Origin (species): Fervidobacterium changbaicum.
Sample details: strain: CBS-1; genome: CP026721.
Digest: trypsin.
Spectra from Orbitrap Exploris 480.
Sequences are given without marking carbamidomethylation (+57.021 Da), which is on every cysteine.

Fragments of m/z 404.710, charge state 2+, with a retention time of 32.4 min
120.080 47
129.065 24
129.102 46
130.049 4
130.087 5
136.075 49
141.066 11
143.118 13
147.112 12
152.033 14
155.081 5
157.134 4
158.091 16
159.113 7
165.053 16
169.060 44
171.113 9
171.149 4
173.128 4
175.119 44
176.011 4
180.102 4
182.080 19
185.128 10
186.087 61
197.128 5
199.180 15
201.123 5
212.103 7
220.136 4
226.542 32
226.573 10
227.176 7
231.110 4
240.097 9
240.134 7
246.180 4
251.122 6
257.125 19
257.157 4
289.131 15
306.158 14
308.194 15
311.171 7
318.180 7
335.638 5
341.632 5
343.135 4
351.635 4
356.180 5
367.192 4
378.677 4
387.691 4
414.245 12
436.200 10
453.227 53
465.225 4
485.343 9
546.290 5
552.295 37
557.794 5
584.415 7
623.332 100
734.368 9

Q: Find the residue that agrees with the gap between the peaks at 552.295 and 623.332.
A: A difference of 71.037 is observed; it matches alanine (A), residue mass 71.037.

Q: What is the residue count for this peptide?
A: The peptide is 7 residues long.

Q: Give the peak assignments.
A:
ion	m/z
y1+ +R	175.12
y2+ +M	306.16
y3+ +F	453.23
y4+ +V	552.30
y5+ +A	623.33
b2+ +GQ	186.09
b3+ +A	257.13
y2-NH3+	289.13
y3-NH3+	436.20
y6-NH3+	734.37
b2-NH3+	169.06
b3-NH3+	240.10
a2+	158.09
int AV-CO	143.12
int AV	171.11
int AVF	318.18
Imm-F	120.08

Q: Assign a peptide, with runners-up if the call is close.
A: GQAVFMR 0.99

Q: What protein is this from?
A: ABC transporter substrate-binding protein (CBS1_00235, A0ABX5QVM0), residues 254 to 260.

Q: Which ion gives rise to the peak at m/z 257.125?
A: m/z 257.125 corresponds to b3+, i.e. the first 3 residues (GQA), charge 1+.